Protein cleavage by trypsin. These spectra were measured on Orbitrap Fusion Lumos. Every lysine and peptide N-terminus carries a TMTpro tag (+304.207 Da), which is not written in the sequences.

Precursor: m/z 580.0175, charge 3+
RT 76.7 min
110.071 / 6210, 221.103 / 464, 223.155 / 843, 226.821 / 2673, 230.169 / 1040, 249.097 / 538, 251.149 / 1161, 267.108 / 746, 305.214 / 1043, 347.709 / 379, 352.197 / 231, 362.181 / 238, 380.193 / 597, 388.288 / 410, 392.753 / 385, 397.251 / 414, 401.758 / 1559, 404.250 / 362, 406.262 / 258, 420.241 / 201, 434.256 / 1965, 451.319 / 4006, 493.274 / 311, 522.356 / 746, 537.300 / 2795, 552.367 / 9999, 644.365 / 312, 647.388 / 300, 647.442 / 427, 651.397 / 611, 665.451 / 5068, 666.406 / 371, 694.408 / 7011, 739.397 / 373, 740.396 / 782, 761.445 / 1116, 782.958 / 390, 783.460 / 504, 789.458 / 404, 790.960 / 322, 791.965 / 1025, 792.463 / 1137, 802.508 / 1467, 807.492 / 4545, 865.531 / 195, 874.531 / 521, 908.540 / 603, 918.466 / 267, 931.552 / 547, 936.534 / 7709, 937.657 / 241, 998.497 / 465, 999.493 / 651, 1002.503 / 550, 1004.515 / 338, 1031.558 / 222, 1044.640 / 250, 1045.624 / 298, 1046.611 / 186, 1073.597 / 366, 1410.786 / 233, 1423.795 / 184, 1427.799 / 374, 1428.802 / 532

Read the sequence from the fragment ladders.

With m/z 580.0175 and charge 3+, the precursor has a neutral mass of 1737.031 Da.

The y-ion series, read from the C-terminus, with a start of 19.018 (water plus a proton):
y1 451.319: +432.301 = K(+304.21)
y2 552.367: +101.048 = T
y3 665.451: +113.084 = L/I
y4 802.508: +137.057 = H
y5 931.552: +129.044 = E
y6 1044.640: +113.088 = L/I
Gap from the last y ion to MH+: 693.40 = a stretch of undetermined residues

From the N-terminus, the b series, with one proton (1.007) as its origin:
b1 434.256: +433.249 = E with the terminal +304.21
b3 694.408: +260.152 = a gap that may be F + L/I (this step gives no order)
b4 807.492: +113.084 = L/I
b5 936.534: +129.042 = E
b6 1073.597: +137.063 = H
Taking water and the last b ion from MH+ leaves 646.43 = a stretch of undetermined residues

Combined: E(260.152 Da)LEHLTK. These steps give only the mass of each gap. Read L as L or I.

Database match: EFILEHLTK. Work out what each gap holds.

The gap of 260.152 is FI, calculated 260.152.
Total: 1737.032 Da calculated, 1737.031 Da from the precursor.

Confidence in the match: 99%
Interpreted peaks: 451.319 -> y1, 552.367 -> y2, 665.451 -> y3, 802.508 -> y4, 401.758 -> y4²⁺, 931.552 -> y5, 1044.640 -> y6, 434.256 -> b1, 694.408 -> b3, 807.492 -> b4, 936.534 -> b5, 1073.597 -> b6, 537.300 -> b6²⁺, 644.365 -> b8²⁺, 647.442 -> y3-H2O, 392.753 -> y4-H2O²⁺, 406.262 -> a1, 908.540 -> a5, 223.155 -> int HL-CO, 249.097 -> int EH-H2O, 251.149 -> int HL, 267.108 -> int EH, 352.197 -> int HLT, 362.181 -> int LEH-H2O, 380.193 -> int LEH, 493.274 -> int ILEH, 110.071 -> Imm-H, 305.214 -> tag ion